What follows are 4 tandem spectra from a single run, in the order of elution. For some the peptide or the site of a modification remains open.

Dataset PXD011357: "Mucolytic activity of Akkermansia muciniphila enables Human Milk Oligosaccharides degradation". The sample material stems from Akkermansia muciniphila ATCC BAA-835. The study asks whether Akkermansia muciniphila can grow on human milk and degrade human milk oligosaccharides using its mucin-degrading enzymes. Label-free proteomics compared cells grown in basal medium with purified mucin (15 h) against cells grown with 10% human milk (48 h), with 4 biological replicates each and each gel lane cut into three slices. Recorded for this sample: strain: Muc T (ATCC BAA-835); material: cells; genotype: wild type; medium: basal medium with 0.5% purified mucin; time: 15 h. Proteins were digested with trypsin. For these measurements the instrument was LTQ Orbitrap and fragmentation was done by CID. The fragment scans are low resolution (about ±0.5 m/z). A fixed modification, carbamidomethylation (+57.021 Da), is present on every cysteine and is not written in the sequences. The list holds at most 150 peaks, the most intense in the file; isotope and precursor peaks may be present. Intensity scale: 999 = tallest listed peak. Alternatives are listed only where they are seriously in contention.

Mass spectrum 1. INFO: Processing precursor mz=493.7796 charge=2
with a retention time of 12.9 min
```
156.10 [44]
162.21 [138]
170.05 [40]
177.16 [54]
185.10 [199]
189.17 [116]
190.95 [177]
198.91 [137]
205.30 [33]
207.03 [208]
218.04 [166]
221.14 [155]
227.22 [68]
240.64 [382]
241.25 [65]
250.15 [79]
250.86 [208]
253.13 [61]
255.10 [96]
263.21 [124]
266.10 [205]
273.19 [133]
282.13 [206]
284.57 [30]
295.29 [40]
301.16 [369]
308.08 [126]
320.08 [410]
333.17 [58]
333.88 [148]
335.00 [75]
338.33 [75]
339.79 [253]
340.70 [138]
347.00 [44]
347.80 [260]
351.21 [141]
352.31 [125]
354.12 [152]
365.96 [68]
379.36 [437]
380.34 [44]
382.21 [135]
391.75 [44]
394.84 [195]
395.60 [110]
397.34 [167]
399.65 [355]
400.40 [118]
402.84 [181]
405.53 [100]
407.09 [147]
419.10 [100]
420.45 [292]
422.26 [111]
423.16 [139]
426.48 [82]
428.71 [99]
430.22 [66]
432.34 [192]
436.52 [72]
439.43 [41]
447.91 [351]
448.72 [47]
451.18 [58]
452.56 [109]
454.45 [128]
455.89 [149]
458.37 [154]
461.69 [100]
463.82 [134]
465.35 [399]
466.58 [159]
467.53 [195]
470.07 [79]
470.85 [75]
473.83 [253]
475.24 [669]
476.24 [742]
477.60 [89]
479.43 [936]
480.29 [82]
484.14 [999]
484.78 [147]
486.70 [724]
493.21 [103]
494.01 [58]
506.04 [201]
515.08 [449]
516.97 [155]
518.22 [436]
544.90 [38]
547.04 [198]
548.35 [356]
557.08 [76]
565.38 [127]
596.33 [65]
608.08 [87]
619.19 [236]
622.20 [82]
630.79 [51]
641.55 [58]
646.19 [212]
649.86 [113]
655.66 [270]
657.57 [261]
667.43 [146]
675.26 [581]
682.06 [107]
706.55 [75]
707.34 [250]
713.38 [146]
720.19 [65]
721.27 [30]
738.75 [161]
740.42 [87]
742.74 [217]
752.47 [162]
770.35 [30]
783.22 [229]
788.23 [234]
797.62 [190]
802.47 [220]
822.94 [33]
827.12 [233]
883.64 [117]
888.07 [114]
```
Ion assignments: no assignments
ID: no confident match

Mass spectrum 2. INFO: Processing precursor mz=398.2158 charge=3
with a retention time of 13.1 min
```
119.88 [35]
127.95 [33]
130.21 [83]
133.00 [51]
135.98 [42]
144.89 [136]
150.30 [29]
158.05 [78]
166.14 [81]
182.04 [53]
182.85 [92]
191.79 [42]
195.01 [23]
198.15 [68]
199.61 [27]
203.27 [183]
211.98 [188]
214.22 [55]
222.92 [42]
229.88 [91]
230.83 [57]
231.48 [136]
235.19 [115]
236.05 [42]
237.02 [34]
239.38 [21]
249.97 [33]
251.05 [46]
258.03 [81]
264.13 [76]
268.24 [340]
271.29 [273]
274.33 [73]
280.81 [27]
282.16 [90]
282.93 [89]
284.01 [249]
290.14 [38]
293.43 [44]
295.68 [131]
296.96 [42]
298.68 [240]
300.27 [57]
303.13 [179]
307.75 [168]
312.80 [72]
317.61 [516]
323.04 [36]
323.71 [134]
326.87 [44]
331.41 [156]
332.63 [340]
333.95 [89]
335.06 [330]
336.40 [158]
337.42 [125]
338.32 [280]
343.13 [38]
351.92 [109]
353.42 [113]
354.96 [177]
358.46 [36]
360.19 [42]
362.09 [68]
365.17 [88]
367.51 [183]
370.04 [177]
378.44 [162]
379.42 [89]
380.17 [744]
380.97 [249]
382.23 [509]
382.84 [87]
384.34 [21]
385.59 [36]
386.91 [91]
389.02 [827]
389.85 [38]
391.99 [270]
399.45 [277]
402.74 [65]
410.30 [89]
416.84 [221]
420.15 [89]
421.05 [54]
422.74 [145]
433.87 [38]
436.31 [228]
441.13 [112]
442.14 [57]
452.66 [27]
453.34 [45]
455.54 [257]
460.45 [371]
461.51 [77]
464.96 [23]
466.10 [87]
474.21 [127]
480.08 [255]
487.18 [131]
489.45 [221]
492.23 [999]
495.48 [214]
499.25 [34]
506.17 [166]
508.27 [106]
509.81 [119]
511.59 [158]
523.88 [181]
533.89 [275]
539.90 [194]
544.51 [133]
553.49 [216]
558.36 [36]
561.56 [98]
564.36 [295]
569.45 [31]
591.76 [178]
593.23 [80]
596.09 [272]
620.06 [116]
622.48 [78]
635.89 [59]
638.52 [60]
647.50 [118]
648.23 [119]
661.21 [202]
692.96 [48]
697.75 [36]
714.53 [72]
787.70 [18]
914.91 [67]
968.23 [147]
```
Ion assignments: no assignments
ID: no peptide assigned

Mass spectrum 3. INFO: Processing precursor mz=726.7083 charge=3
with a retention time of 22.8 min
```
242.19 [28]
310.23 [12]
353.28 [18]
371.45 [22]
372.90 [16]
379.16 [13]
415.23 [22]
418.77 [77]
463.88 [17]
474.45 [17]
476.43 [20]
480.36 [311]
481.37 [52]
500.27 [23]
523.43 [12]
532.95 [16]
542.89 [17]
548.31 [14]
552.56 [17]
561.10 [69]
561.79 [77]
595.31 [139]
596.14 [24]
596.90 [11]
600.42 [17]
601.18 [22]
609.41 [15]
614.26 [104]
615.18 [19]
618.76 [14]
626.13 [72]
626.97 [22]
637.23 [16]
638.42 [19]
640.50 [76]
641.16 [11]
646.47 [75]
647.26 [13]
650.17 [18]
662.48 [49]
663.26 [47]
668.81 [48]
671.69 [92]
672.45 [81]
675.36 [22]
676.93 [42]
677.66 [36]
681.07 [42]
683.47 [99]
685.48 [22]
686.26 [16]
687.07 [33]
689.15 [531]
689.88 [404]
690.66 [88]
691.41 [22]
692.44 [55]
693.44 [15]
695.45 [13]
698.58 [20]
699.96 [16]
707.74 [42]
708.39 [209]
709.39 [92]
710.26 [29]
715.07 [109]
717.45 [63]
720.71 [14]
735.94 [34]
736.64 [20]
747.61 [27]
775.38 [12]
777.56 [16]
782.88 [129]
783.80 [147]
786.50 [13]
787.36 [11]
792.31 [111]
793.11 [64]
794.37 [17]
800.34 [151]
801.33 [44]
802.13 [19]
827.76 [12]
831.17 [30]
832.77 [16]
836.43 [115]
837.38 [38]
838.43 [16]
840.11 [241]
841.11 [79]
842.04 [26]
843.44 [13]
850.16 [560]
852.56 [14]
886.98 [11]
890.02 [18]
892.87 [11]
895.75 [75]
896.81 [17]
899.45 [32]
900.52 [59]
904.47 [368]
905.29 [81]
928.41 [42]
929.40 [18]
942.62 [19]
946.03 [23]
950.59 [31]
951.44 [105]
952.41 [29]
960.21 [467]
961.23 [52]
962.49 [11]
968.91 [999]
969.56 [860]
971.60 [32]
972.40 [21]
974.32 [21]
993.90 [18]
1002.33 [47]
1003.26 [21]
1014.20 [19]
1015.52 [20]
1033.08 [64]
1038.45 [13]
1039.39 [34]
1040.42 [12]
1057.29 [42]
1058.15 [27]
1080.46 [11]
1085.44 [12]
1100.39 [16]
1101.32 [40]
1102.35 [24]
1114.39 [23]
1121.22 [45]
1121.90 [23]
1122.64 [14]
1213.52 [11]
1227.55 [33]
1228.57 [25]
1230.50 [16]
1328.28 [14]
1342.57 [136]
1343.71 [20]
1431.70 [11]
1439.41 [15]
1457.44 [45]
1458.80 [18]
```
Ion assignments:
y5: 595.31
y6: 708.39
y7: 836.43
y7(2+): 418.77
y8: 951.44
y11(2+): 640.50
b8: 899.45
b11(2+): 614.26
b12: 1342.57
b12(2+): 671.69
b13(2+): 735.94
b14(2+): 792.31
b14-H2O(2+) or b14-NH3(2+): 783.80
y5 iso1: 596.14
y6 iso1: 709.39
y7 iso1: 837.38
y8 iso1: 952.41
b12 iso1: 1343.71
ID: RLVNGNMNKISDQIMEGMK (45%)

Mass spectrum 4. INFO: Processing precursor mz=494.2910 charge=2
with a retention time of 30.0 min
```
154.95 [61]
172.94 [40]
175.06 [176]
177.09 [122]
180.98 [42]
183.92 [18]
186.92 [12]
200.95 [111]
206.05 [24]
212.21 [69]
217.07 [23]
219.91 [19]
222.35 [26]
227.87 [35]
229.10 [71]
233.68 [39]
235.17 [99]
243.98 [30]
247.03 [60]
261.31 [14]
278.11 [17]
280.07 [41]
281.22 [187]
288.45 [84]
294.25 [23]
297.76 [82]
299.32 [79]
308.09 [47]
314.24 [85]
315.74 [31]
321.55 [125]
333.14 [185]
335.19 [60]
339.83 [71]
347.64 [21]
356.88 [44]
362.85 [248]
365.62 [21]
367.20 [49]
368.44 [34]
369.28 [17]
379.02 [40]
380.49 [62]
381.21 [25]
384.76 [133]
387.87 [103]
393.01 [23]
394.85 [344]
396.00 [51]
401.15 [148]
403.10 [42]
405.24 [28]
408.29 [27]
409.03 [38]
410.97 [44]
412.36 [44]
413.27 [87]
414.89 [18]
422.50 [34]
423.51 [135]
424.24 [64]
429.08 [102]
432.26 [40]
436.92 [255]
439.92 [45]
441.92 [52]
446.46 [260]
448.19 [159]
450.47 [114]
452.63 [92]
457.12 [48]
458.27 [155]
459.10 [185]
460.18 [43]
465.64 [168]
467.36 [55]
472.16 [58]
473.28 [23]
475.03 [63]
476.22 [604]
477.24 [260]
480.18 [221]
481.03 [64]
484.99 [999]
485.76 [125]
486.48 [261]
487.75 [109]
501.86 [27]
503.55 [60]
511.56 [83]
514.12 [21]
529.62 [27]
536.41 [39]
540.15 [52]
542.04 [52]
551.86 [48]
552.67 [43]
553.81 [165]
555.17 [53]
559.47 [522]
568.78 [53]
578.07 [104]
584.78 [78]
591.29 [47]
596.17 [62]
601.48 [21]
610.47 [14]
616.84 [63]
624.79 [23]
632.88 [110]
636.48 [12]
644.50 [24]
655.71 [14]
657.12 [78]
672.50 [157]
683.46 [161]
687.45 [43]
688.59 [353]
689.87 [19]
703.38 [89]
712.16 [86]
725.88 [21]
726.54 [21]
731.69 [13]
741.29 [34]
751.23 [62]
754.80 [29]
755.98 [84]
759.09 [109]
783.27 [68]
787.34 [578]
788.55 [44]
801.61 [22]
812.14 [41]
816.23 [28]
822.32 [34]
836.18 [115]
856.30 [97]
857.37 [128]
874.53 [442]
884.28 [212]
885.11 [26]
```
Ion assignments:
y3: 333.14
y4: 446.46
y5: 559.47
y6: 672.50
y7: 787.34
y8: 874.53
prec-H2O(2+): 484.99
ID: LSDILLGEK (95%)
Precursor error: +2.7 ppm | Intensity explained: 23% | Bond coverage: 6 of 8 | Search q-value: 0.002 | Source protein: DNA-directed RNA polymerase subunit beta (rpoB, B2UQY2)